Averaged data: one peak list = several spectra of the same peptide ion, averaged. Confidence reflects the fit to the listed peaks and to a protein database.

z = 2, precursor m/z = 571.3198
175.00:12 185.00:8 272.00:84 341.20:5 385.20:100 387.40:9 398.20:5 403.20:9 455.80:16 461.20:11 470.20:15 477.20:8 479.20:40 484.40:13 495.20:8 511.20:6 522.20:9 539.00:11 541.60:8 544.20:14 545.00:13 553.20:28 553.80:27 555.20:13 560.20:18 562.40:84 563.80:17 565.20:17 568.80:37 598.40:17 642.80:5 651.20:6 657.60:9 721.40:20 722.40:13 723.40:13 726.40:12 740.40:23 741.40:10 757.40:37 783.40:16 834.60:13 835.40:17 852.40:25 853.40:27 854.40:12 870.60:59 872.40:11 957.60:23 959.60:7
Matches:
1. ALSSGQNVLPR	99%
Elemental formula: C48H84N16O16 | Calculated monoisotopic mass: 1140.6251 Da | Intensity explained: 60% | Cleavages seen: 8 of 10 | Stretches of unproven order: A1-L2, L9-P10
What each peak is:
175.00: y1
185.00: b2
272.00: y2 or b3
341.20: b4-18
385.20: y3
398.20: b5-18
479.20: y9^2
484.40: y4
544.20: b6
562.40: prec-18^2
598.40: y5
726.40: y6
740.40: b8-17
741.40: b8-17 M+1
757.40: b8
783.40: y7
852.40: b9-18 or y8-18
853.40: b9-17 or y8-17
870.60: y8
957.60: y9

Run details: This sample is of Danio rerio origin. The spectra were recorded with CID fragmentation. Fragments were measured at unit resolution, so match them within 0.5 m/z.